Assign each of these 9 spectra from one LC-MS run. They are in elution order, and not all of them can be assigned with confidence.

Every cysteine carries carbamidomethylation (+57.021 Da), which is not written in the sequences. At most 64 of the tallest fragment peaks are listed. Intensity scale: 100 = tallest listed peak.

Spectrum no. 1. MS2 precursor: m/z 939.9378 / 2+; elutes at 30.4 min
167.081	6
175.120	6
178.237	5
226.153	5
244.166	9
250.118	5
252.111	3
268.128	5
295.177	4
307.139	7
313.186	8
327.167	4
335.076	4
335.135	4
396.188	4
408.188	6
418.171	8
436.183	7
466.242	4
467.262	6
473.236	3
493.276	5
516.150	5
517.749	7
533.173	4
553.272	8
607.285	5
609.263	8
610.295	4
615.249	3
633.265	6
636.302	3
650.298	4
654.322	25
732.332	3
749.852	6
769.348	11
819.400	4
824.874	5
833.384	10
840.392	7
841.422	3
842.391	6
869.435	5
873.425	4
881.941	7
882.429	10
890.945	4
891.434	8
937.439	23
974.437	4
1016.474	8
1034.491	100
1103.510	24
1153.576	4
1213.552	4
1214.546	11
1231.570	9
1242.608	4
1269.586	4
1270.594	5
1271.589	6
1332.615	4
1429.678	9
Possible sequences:
1. TEKNHFESSPLPTS[Phospho]PK (confidence 0.85)
2. none of these (confidence 0.15)
Interpreted peaks: 226.153 is y2-H2O, 244.166 is y2, 313.186 is y3-H3PO4, 473.236 is b4, 609.263 is y5, 610.295 is b5, 819.400 is y7, 890.945 is precursor-H3PO4(2+), 1242.608 is a11, 1269.586 is y11, 1270.594 is b11, 1271.589 is b11 13C

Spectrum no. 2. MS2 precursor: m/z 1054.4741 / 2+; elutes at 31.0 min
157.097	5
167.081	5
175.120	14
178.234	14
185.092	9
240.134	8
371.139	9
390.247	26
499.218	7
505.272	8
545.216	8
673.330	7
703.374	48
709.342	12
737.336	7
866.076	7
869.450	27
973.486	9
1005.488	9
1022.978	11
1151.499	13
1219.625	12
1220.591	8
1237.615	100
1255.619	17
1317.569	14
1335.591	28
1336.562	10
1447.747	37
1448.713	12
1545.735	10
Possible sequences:
1. M[Oxidation]GPSSSPIPSPSPS[Phospho]PTDSKR (confidence 0.85)
2. none of these (confidence 0.15)
Interpreted peaks: 157.097 is int PS-CO, 167.081 is int PS-H2O, 175.120 is y1, 185.092 is int PS, 371.139 is b4-H2O, 390.247 is y3, 499.218 is b6-CH4SO, 505.272 is y4, 703.374 is y6, 869.450 is y8-H3PO4, 1005.488 is precursor-H3PO4(2+), 1151.499 is y10, 1237.615 is y12-H3PO4, 1317.569 is y12-H2O, 1335.591 is y12, 1447.747 is y14-H3PO4, 1545.735 is y14

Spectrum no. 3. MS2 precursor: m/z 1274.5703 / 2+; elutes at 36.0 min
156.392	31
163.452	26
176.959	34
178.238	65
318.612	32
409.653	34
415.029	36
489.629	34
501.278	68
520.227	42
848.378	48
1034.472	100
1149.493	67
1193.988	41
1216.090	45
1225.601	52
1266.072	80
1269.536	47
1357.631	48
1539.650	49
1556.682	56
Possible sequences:
1. CFEKNEAIQAAHDSVAQEGQCR (confidence 0.60)
2. none of these (confidence 0.40)
Interpreted peaks: 520.227 is y4, 848.378 is y7, 1034.472 is y9, 1149.493 is y10, 1266.072 is precursor-NH3(2+), 1269.536 is y11-NH3, 1539.650 is y14-NH3, 1556.682 is y14

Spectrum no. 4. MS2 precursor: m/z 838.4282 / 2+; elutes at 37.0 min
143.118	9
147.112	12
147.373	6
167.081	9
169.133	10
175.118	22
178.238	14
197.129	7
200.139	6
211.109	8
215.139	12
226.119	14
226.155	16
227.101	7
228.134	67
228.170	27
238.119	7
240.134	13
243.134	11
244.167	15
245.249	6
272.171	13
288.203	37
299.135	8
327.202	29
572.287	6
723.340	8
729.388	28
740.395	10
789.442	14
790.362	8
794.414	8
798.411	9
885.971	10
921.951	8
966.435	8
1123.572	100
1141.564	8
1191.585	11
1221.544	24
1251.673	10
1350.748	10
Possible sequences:
1. VQVKPEVS[Phospho]PTQDIR (confidence 0.99)
Interpreted peaks: 175.118 is y1, 200.139 is a2, 211.109 is b2-NH3, 226.155 is int KP, 227.101 is int PE, 228.134 is b2, 228.170 is int VK, 288.203 is y2, 327.202 is b3, 729.388 is y6, 789.442 is precursor-H3PO4(2+), 798.411 is y7-H3PO4, 1123.572 is y10-H3PO4, 1221.544 is y10, 1251.673 is y11-H3PO4, 1350.748 is y12-H3PO4

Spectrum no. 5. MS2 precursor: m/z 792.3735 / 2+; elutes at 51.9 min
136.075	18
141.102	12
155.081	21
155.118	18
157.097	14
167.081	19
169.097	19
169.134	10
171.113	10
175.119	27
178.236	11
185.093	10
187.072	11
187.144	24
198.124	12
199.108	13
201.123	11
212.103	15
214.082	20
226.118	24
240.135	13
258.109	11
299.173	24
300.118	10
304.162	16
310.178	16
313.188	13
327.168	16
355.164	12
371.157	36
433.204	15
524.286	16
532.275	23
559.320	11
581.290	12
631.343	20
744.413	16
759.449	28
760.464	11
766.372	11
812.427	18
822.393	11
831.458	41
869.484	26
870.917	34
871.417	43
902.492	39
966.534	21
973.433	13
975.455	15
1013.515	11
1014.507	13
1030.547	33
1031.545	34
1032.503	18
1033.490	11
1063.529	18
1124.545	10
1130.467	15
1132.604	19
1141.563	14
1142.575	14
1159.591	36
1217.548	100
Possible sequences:
1. SGS[Phospho]IEQASLVVEER (confidence 0.65)
2. S[Phospho]GSIEQASLVVEER (confidence 0.35)
These differ only in where the modification sits.
Interpreted peaks, assuming the first: 175.119 is y1, 214.082 is b3-H3PO4, 304.162 is y2, 327.168 is b4-H3PO4, 433.204 is y3, 532.275 is y4, 631.343 is y5, 744.413 is y6, 831.458 is y7, 902.492 is y8, 1013.515 is y9-NH3, 1030.547 is y9, 1031.545 is y9 13C, 1142.575 is y10-NH3, 1159.591 is y10

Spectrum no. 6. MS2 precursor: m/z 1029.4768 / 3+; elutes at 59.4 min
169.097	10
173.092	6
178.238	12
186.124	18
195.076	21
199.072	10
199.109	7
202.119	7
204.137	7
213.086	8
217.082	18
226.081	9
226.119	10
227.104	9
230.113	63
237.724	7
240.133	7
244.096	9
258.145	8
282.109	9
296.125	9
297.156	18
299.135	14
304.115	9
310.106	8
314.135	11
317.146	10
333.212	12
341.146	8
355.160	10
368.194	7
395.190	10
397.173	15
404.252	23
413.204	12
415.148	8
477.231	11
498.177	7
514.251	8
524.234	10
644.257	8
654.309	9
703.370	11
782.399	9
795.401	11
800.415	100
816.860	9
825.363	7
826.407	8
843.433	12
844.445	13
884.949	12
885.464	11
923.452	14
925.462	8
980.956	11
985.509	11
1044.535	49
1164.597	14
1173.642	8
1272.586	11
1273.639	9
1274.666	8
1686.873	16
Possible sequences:
1. TQSESETQESLT[Phospho]PSEVTKPFPPSDASVK (confidence 0.70)
2. TQSES[Phospho]ETQESLTPSEVTKPFPPSDASVK (confidence 0.05)
3. none of these (confidence 0.25)
These differ only in where the modification sits.
Interpreted peaks, assuming the first: 199.072 is int SE-H2O, 202.119 is a2, 213.086 is b2-NH3, 217.082 is int SE, 230.113 is b2, 240.133 is int ASV-H2O, 258.145 is int ASV, 296.125 is int PSE-H2O, 299.135 is b3-H2O, 304.115 is int SES, 314.135 is int PSE, 317.146 is b3, 333.212 is y3, 397.173 is int PPSD, 404.252 is y4, 413.204 is int PSEV, 514.251 is y10-NH3(2+), 644.257 is b6-H2O, 703.370 is y7, 782.399 is y8-H2O, 800.415 is y8, 843.433 is y16(2+), 884.949 is y17-H3PO4(2+), 1044.535 is y10

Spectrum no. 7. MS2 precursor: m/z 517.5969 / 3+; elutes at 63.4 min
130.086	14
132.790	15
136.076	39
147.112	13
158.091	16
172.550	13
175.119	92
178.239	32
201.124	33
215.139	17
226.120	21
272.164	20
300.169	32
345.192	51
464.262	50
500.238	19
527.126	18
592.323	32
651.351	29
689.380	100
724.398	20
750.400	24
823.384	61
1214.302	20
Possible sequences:
1. LASNS[Phospho]PVLPQAFAR (confidence 0.75)
2. LAS[Phospho]NSPVLPQAFAR (confidence 0.10)
These differ only in where the modification sits.
Interpreted peaks, assuming the first: 158.091 is y1-NH3, 175.119 is y1, 226.120 is int PQ, 272.164 is b3, 345.192 is y6(2+), 464.262 is y4, 592.323 is y5, 651.351 is b7-H3PO4, 689.380 is y6

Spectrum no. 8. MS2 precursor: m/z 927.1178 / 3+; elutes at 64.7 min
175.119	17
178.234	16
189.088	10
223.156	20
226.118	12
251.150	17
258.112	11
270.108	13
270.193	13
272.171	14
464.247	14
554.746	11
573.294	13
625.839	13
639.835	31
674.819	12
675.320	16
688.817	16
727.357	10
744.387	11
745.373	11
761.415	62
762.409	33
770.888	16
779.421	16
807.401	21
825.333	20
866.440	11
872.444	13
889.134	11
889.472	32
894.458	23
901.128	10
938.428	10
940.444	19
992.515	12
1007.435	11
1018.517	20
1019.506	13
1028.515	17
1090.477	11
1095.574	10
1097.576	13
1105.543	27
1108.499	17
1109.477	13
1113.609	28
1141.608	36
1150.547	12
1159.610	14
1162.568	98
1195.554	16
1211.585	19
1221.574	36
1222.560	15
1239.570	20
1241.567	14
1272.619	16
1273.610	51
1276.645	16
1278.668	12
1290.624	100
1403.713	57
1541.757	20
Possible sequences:
1. LRS[Phospho]MQELSTLHIQGSEQPSLTTSR (confidence 0.99)
Interpreted peaks: 175.119 is y1, 189.088 is int ST, 223.156 is int LH-CO, 226.118 is int QP, 251.150 is int LH, 270.193 is b2, 464.247 is y4, 554.746 is b9-H2O(2+), 639.835 is b11-H3PO4(2+), 688.817 is b11(2+), 727.357 is b6-H3PO4, 744.387 is y7-NH3, 761.415 is y7, 770.888 is y14(2+), 825.333 is b6, 872.444 is y8-NH3, 889.472 is y8, 894.458 is precursor-H3PO4(3+), 1007.435 is b8-H2O, 1018.517 is y9, 1028.515 is b9-H3PO4, 1105.543 is y10, 1109.477 is b9-NH3, 1141.608 is b10-H3PO4, 1162.568 is y11, 1211.585 is a10, 1221.574 is b10-H2O, 1222.560 is b10-NH3, 1239.570 is b10, 1272.619 is y12-H2O, 1273.610 is y12-NH3, 1278.668 is b11-H3PO4, 1290.624 is y12, 1403.713 is y13

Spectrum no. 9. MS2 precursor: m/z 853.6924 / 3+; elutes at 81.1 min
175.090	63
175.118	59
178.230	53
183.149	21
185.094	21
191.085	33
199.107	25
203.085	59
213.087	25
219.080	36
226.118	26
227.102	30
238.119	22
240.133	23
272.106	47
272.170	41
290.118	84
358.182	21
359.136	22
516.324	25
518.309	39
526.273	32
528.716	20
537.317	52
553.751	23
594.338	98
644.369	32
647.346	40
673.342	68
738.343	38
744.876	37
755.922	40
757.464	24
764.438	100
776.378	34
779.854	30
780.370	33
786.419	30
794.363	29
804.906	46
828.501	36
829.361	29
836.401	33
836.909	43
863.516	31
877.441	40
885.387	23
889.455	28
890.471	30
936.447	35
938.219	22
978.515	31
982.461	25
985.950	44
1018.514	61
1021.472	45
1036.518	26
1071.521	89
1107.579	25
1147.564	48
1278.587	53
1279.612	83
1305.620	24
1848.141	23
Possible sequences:
1. AMSMASILT[Phospho]NT[Phospho]MEELEESRQK (confidence 0.60)
2. AMSMAS[Phospho]ILTNT[Phospho]MEELEESRQK (confidence 0.25)
3. AMSMAS[Phospho]ILT[Phospho]NTMEELEESRQK (confidence 0.10)
These differ only in where the modification sits.
Interpreted peaks, assuming the first: 175.090 is a2, 203.085 is b2, 272.106 is b3-H2O, 290.118 is b3, 518.309 is y4, 647.346 is y5, 738.343 is y12-H3PO4(2+), 776.378 is y6, 885.387 is y14-H3PO4(2+), 1018.514 is y8, 1147.564 is y9, 1278.587 is y10

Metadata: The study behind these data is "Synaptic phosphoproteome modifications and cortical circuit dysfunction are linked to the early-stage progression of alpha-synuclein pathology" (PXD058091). Derived from Mus musculus. Conditions of this sample: strain: C57; material: sensorimotor cortex homogenate; treatment: alpha-synuclein preformed fibrils; time: 3 months post-injection; extract: phosphopeptide enrichment (PolyMAC). Cleavage enzyme: trypsin. Recorded with HCD fragmentation (instrument: Orbitrap Fusion Lumos).